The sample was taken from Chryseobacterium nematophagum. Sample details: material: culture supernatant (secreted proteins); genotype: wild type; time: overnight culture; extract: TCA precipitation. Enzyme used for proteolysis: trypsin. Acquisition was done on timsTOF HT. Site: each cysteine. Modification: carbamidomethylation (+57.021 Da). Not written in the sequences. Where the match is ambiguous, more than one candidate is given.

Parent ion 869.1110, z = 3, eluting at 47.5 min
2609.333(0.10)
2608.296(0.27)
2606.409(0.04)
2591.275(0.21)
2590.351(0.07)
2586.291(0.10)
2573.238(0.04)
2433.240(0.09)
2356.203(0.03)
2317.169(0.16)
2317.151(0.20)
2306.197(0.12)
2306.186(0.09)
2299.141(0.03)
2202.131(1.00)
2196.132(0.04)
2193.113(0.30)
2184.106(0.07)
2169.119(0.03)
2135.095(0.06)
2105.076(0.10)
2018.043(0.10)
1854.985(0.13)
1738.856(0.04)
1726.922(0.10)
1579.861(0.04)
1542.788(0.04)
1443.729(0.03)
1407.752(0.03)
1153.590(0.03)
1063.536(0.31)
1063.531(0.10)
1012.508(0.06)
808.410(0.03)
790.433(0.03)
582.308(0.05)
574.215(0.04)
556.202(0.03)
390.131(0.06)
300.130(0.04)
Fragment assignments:
808.410  y6
1063.531  y9
2193.113  y19
2306.197  y20
1153.590  y20²⁺
300.130  b3
1443.729  b13
1542.788  b14
Call: GNQLGIFAIREDEVPGTHSVFYR
Confidence in the match: low